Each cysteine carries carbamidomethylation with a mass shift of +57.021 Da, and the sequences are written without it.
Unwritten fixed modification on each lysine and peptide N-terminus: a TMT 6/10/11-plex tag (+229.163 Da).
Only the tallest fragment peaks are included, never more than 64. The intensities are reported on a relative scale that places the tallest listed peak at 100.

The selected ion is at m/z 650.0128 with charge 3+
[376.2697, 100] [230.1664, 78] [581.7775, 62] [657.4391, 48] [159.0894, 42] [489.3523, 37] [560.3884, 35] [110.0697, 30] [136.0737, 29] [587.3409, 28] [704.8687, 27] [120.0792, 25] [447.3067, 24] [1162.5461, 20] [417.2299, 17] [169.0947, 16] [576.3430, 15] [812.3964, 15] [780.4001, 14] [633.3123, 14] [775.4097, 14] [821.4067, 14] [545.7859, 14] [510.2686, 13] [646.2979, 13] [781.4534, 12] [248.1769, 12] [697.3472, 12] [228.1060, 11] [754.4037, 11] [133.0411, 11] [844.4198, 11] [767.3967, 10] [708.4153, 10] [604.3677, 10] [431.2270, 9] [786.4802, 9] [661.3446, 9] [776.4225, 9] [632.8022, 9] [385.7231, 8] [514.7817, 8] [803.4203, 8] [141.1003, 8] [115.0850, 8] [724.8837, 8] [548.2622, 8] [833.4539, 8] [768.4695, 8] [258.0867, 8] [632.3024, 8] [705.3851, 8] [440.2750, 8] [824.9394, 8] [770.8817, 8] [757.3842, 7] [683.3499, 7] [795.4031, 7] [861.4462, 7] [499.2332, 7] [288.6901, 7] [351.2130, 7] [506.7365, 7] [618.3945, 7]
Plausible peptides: {"RAFPCWDEPAIK": "99%"}
Molecular formula: C84[13C]8H140N20[15N]2O22S
Calculated monoisotopic mass: 1947.0442 Da
Precursor error: -14.2 ppm
Matched intensity: 56%
Backbone bonds with an ion: 8 of 11
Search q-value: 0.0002
Source protein: Puromycin-sensitive aminopeptidase (Npepps, Q11011)
Protein positions: 187-198
Order not fixed by the main ion series: R1-F3, W6-D7
Annotation:
| m/z | ion |
|---|---|
| 376.2697 | y1 |
| 230.1664 | whole tag |
| 581.7775 | b7^2 |
| 657.4391 | y4 |
| 159.0894 | imm. W |
| 489.3523 | y2 |
| 560.3884 | y3 |
| 587.3409 | b3-NH3 |
| 120.0792 | imm. F |
| 1162.5461 | b7 |
| 169.0947 | int. PA |
| 646.2979 | b8^2 |
| 133.0411 | imm. C(cam) |
| 844.4198 | b5-NH3 |
| 604.3677 | b3 |
| 431.2270 | b5^2 |
| 786.4802 | y5 |
| 141.1003 | int. PA-CO |
| 833.4539 | a5 |
| 768.4695 | y5-H2O |
| 258.0867 | int. PC |
| 440.2750 | b2-NH3 |
| 861.4462 | b5 |
| 351.2130 | b4^2 |

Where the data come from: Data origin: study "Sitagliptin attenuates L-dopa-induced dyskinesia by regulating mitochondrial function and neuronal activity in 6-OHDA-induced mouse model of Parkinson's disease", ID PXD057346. The origin of the sample is Mus musculus. The sample: run type: fraction series; material: striatum; mixed conditions: vehicle + L-dopa and sitagliptin + L-dopa; fraction: fraction 09. The digesting enzyme was trypsin. MS/MS on Orbitrap Exploris 240, fragmentation by HCD.